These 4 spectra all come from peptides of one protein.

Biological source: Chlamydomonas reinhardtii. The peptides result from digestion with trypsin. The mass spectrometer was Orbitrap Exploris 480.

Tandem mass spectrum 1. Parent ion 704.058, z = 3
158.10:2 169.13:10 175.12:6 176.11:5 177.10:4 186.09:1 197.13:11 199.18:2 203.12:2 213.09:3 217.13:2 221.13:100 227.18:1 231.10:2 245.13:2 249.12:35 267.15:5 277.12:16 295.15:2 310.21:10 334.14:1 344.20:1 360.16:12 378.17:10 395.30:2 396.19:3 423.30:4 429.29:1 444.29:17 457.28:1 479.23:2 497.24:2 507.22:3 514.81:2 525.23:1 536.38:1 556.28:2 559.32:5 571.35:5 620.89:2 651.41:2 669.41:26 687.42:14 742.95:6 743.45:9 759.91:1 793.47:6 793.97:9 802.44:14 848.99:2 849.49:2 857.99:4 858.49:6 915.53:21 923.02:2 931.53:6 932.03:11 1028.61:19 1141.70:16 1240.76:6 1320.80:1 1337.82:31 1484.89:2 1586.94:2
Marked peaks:
- y1 +R, 175.12
- y4 +GIV, 444.29
- y5 +D, 559.32
- y6 +K, 687.42
- y7 +D, 802.44
- y8 +L, 915.53
- y9 +L, 1028.61
- y9(2+), 514.81
- y10 +L, 1141.70
- y10(2+), 571.35
- y11 +V, 1240.76
- y11(2+), 620.89
- y12 +P, 1337.82
- y12(2+), 669.41
- y13 +F, 1484.89
- y13(2+), 742.95
- y14(2+) +T, 793.47
- y15(2+) +E, 857.99
- y16(2+) +F, 931.53
- b2 +TF, 249.12
- b3 +F, 396.19
- b4 +E, 525.23
- y12-NH3, 1320.80
- y15-H2O(2+), 848.99
- y16-NH3(2+), 923.02
- b4-H2O, 507.22
- a2, 221.13
- a4, 497.24
- internal-PV-CO, 169.13
- internal-PV, 197.13
- internal-LL-CO, 199.18
- internal-ET-H2O, 213.09
- internal-FP-CO, 217.13
- internal-LL, 227.18
- internal-ET, 231.10
- internal-FP, 245.13
- internal-FF-CO, 267.15
- internal-FE, 277.12
- internal-FF, 295.15
- internal-PVL, 310.21
- internal-FPV, 344.20
- internal-FET-H2O, 360.16
- internal-FET, 378.17
- internal-PVLL, 423.30
- internal-FPVL, 457.28
- internal-PVLLL, 536.38
- internal-PVLLLD, 651.41
- y13(2+) M+1, 743.45
- y14(2+) M+1, 793.97
- y15-H2O(2+) M+1, 849.49
- y15(2+) M+1, 858.49
- y16(2+) M+1, 932.03
Peptide candidates:
#1 TFFETFPVLLLDKDGIVR - high

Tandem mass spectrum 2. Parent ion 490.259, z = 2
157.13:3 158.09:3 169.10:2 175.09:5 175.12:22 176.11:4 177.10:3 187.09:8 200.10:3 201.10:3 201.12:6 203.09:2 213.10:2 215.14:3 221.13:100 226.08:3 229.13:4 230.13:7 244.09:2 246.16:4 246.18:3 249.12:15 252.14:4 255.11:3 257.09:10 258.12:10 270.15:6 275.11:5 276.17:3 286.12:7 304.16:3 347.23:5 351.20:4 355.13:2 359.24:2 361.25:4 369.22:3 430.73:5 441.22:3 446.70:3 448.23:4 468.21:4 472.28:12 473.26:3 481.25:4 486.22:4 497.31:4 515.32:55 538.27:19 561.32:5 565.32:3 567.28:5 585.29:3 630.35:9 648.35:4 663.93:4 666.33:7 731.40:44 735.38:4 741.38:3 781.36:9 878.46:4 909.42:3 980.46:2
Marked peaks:
- y2 +VK, 246.18
- y3 +T, 347.23
- y5 +PA, 515.32
- y6 +D, 630.35
- y7 +T, 731.40
- y8 +F, 878.46
- b2 +TF, 249.12
- y4-NH3(2+), 201.12
- y5-H2O, 497.31
- y8-H2O(2+), 430.73
- a2, 221.13
- precursor-H2O(2+), 481.25
- internal-PA, 169.10
- internal-PAT-H2O, 252.14
- internal-PAT, 270.15
- internal-PATV, 369.22
Peptide candidates:
#1 TFTDPATVK - high

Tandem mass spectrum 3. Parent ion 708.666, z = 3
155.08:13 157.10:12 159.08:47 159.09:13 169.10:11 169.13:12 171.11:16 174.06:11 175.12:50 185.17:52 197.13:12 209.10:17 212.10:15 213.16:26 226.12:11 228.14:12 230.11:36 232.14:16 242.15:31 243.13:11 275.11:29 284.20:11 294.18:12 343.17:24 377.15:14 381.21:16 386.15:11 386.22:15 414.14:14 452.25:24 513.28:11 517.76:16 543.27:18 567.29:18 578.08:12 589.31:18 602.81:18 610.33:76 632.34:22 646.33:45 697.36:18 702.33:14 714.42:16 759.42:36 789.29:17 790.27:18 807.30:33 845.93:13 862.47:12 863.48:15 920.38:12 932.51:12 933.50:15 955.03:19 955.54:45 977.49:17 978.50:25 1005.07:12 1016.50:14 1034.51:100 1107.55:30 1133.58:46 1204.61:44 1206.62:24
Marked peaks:
- y2 +FK, 294.18
- y3 +S, 381.21
- y4 +A, 452.25
- y5 +H, 589.31
- y6 +G, 646.33
- y7 +L, 759.42
- y8 +W(+31.99), 977.49
- y9 +G, 1034.51
- y9(2+), 517.76
- y10 +V, 1133.58
- y10(2+), 567.29
- y11 +A, 1204.61
- y11(2+), 602.81
- b2 +TG, 159.08
- b3 +A, 230.11
- b4 +M(+15.99), 377.15
- b9, 807.30
- b10 +I, 920.38
- y9-H2O, 1016.50
- b3-H2O, 212.10
- b9-H2O, 789.29
- b9-NH3, 790.27
- internal-VG, 157.10
- internal-GI, 171.11
- internal-HA, 209.10
- internal-AVG, 228.14
- internal-GIA, 242.15
- internal-IAV, 284.20
- Imm-W, 159.09
Peptide candidates:
#1 TGAM(+15.99)NSGDGIAVGW(+31.99)LGHASFK - fairly high

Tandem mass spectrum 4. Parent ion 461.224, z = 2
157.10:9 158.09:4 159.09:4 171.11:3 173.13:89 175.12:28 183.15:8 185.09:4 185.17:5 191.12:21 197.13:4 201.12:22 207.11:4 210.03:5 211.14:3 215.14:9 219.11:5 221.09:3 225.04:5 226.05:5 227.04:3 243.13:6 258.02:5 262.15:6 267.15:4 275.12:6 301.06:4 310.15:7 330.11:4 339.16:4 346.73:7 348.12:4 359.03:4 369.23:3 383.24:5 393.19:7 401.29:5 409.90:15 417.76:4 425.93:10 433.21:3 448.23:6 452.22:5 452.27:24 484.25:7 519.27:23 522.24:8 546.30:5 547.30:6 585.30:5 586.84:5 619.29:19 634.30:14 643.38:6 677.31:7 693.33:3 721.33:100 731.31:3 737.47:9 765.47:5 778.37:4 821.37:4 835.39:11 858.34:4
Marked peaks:
- y1 +R, 175.12
- y2 +S, 262.15
- y3 +W, 448.23
- y4 +A, 519.27
- y5 +D, 634.30
- y6 +S, 721.33
- b2 +SL, 201.12
- y1-NH3, 158.09
- a2, 173.13
- Imm-W, 159.09
Peptide candidates:
#1 SLSDAWSR - high

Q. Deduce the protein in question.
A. Photosystem II CP47 reaction center protein (psbB, P37255).

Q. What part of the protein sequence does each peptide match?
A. SLSDAWSR (297-304), TGAMNSGDGIAVGWLGHASFK (327-347), TFFETFPVLLLDKDGIVR (361-378), TFTDPATVK (410-418).

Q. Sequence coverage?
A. 56/508 residues (11%).